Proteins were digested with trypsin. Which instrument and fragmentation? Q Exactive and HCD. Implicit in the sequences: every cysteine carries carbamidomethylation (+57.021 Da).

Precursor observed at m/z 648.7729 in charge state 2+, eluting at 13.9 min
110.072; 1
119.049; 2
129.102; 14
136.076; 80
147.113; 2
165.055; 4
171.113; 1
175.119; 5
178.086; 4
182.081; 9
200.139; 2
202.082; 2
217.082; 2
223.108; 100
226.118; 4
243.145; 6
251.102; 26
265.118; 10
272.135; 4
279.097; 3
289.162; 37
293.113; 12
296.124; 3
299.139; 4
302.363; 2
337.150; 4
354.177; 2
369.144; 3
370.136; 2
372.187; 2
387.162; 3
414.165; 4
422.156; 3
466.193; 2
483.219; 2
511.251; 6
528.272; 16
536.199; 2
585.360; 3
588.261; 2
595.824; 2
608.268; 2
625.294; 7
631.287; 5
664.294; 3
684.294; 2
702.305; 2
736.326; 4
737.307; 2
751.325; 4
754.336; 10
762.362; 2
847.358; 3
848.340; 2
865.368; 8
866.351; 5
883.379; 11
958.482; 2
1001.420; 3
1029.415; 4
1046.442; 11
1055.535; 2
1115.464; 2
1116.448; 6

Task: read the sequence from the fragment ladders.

The 2+ precursor at m/z 648.7729 corresponds to a neutral mass of 1295.531 Da.

Reading from the C-terminal end, the y series starts at water plus a proton (19.018):
y1 182.081: +163.063 = Y
y2 296.124: +114.043 = N
y4 511.251: +215.127 = a gap that may be K + S (this step gives no order)
y5 625.294: +114.043 = N
y6 754.336: +129.042 = E
y7 883.379: +129.043 = E
y8 1046.442: +163.063 = Y
Delta (MH+ - last y): 250.10 = a gap that may be S + Y (this step gives no order)

b ladder (N-terminus first), start = proton (1.007):
b2 251.102: +250.095 = a gap that may be S + Y (this step gives no order)
b3 414.165: +163.063 = Y
b? 1001.420: +587.255 = a stretch of undetermined residues
b? 1115.464: +114.044 = N
Subtract the last b ion from the whole peptide (MH+, less water): 163.06 = Y

The steps fix (250.095 Da)YEEN(215.127 Da)NY, where a mass stands for residues that they leave open.

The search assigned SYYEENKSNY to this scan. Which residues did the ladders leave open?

250.095: SY, 250.095 by calculation
215.127: KS, 215.127 by calculation
The whole peptide comes to 1295.531 Da, against 1295.531 measured.

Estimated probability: 0.99
Peak labels: 223.11 (a(2)), 136.08 (imm(Y)), 251.10 (b(2)), 293.11 (YE internal), 883.38 (y(7)), 1046.44 (y(8)), 754.34 (y(6)), 265.12 (YE-CO internal), 182.08 (y(1)), 865.37 (y(7)-H2O), 625.29 (y(5)), 511.25 (y(4)), 243.15 (NK internal), 866.35 (y(7)-NH3), 1029.42 (y(8)-NH3), 414.17 (b(3)), 736.33 (y(6)-H2O), 422.16 (YEE internal), 1001.42 (b(8)), 296.12 (y(2)), 279.10 (y(2)-NH3), 372.19 (ENK internal), 202.08 (SN internal), 608.27 (y(5)-NH3), 536.20 (YEEN internal), 737.31 (y(6)-NH3), 354.18 (ENK-H2O internal), 1115.46 (b(9))